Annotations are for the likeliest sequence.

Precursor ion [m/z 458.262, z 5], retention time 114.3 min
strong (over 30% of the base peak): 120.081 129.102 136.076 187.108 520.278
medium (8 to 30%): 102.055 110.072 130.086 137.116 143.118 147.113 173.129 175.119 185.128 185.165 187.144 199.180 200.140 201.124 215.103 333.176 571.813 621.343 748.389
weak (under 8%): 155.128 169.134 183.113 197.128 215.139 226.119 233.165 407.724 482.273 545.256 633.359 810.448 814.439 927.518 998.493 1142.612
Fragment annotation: 147.113 (y1), 333.176 (y3), 545.256 (y5), 814.439 (y7), 407.724 (y7++), 927.518 (y8), 1142.612 (y10), 571.813 (y10++), 621.343 (y11++), 520.278 (b4), 633.359 (b5), 748.389 (b6), 129.102 (y1-H2O), 130.086 (y1-NH3), 482.273 (int(IRPD)), 102.055 (immonium E), 136.076 (immonium Y)
Proposed peptide: KLYDIDVAKVNTLIRPDGEK (99%)
Mods: none
Theoretical neutral mass: 2286.2583 Da
Matched intensity: 52%
Bonds covered: 10 of 19
Taxon: Homo sapiens
Measured neutral mass: 2286.274 Da
Order not shown by the fragments: K1-D4, V7-K9, N11-T12, I14-R15, P16-D17, G18-E19

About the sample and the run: The biological material was derived from Homo sapiens. Experimental condition: material: breast tumour tissue (FFPE) spiked with super-SILAC mix. Proteins were cut into peptides with trypsin. Ion dissociation was performed by HCD.